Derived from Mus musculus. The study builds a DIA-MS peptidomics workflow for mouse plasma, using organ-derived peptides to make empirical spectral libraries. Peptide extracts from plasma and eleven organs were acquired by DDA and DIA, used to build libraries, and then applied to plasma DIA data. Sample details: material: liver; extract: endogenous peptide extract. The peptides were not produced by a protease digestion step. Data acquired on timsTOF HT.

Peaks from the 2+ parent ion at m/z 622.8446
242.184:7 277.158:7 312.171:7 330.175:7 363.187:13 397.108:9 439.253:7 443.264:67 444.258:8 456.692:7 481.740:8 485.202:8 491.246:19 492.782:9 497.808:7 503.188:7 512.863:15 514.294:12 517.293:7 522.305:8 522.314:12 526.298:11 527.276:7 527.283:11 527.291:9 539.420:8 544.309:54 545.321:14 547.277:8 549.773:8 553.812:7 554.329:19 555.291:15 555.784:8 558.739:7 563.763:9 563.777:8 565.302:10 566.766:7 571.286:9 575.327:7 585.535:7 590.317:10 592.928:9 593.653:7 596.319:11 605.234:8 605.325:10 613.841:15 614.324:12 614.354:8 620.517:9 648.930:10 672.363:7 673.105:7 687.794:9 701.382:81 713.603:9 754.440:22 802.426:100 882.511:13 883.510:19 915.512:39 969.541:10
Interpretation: SNKITPIQSKE
Assignment confidence: 99%
Elemental formula: C53H93N15O19 | Monoisotopic mass: 1243.6772 Da | From protein: Adenylate kinase 4, mitochondrial (Ak4, Q9WUR9) | Location: 211-221
Interpreted peaks: 242.184 is int KI | 312.171 is b3-H2O | 330.175 is b3 | 363.187 is y3 | 443.264 is b4 | 491.246 is y4 | 522.305 is y9(2+) | 526.298 is b5-H2O | 527.283 is b5-NH3 | 544.309 is b5 | 554.329 is int PIQSK | 613.841 is precursor-H2O(2+) | 614.324 is precursor-NH3(2+) | 701.382 is y6 | 754.440 is b7 | 802.426 is y7 | 882.511 is b8 | 915.512 is y8 | 969.541 is b9